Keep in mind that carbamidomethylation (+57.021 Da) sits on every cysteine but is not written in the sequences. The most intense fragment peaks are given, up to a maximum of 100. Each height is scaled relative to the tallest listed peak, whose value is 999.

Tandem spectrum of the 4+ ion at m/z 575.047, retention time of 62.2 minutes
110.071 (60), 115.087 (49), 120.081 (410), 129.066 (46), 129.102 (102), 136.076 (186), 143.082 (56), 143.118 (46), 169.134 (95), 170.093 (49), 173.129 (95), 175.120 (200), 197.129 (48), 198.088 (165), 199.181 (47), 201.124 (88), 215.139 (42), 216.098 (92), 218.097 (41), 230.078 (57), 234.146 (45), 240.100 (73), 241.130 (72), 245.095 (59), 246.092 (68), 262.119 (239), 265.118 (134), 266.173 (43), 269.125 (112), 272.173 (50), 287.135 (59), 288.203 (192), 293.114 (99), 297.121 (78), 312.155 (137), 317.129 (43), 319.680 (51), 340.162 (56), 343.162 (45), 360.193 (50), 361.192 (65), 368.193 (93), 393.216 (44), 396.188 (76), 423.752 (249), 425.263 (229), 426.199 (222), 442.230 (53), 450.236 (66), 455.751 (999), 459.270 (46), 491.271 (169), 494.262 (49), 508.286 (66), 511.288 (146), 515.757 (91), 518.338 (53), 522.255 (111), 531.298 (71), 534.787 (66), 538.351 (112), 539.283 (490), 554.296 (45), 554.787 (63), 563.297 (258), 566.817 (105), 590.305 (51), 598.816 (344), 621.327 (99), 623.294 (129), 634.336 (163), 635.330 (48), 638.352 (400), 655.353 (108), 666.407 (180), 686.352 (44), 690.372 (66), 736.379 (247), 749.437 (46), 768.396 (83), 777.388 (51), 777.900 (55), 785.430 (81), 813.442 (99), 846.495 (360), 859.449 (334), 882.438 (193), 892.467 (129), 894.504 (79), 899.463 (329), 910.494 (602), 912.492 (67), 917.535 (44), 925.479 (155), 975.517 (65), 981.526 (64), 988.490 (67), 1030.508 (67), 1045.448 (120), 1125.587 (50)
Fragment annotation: 110.071 [Imm-H], 115.087 [internal AA-CO], 120.081 [Imm-F], 129.066 [internal AG], 143.082 [internal AA], 169.134 [a2], 175.120 [y1], 197.129 [b2], 198.088 [internal AGS-H2O], 216.098 [internal AGS], 218.097 [internal NM-CO], 230.078 [internal DN], 245.095 [internal PM(ox)], 246.092 [internal NM], 262.119 [internal FN], 287.135 [internal AAGS], 288.203 [y2], 312.155 [b3], 317.129 [internal NMA], 343.162 [internal DNI], 423.752 [y7-CH4SO++], 425.263 [y3], 426.199 [b4], 442.230 [internal VDNI], 455.751 [y7++], 459.270 [y8-CH4SO++], 491.271 [y8++], 511.288 [a5], 522.255 [b5-NH3], 531.298 [y10-CH4SO++], 534.787 [y9++], 538.351 [y4], 539.283 [b5], 554.296 [y10-H2O++], 554.787 [y10-NH3++], 563.297 [y10++], 566.817 [y11-CH4SO++], 590.305 [y11-NH3++], 598.816 [y11++], 621.327 [b6-NH3], 634.336 [y12++], 638.352 [b6], 666.407 [y5], 736.379 [internal PM(ox)QLHL], 768.396 [b7-NH3], 813.442 [y6], 846.495 [y7-CH4SO], 882.438 [b8-NH3], 899.463 [b8], 910.494 [y7], 917.535 [y8-CH4SO], 981.526 [y8], 1030.508 [b9], 1125.587 [y10]
Possible sequences:
#1 PVDNIVFNMAAGSAPM(ox)QLHLR - 0.99
Modified residues: oxidation on M16 | Formula: C100H161N29O29S2 | Backbone bonds with an ion: 18 of 20 | From protein: Apolipoprotein M (APOM, O95445) | Location: 65-85 | Species: Homo sapiens | Measured neutral mass: 2296.159 Da

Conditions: Biological source: Homo sapiens. Fragmented by HCD.